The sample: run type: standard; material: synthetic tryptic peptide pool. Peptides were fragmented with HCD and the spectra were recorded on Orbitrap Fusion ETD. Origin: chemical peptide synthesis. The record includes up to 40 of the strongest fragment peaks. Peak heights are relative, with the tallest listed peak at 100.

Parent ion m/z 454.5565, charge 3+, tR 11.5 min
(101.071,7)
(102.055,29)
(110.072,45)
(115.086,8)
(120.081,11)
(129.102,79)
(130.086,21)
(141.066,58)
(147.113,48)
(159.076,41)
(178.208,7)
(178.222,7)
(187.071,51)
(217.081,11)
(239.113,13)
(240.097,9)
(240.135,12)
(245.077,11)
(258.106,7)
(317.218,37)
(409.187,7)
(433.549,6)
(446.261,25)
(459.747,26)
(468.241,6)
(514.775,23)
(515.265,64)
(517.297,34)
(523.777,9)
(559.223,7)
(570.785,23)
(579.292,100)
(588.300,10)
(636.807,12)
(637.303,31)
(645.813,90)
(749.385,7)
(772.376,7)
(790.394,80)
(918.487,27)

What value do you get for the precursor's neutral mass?
1360.648 Da. Working: subtract the proton mass 1.00728 from the m/z, then multiply by 3.

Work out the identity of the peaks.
[(147.11, "y1"), (317.22, "y3"), (446.26, "y4"), (517.30, "y5"), (790.39, "y8"), (918.49, "y9"), (459.75, "y9 2+"), (523.78, "y10 2+"), (588.30, "y11 2+"), (645.81, "y12 2+"), (187.07, "b2"), (129.10, "y1-H2O"), (130.09, "y1-NH3"), (772.38, "y8-H2O"), (514.78, "y10-H2O 2+"), (515.27, "y10-NH3 2+"), (579.29, "y11-H2O 2+"), (636.81, "y12-H2O 2+"), (637.30, "y12-NH3 2+"), (159.08, "a2"), (217.08, "internal SE"), (240.10, "internal EQ-H2O"), (245.08, "internal DE"), (258.11, "internal EQ"), (101.07, "immonium Q"), (102.06, "immonium E")]

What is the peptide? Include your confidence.
ADEQKGSEAEGLK (99%)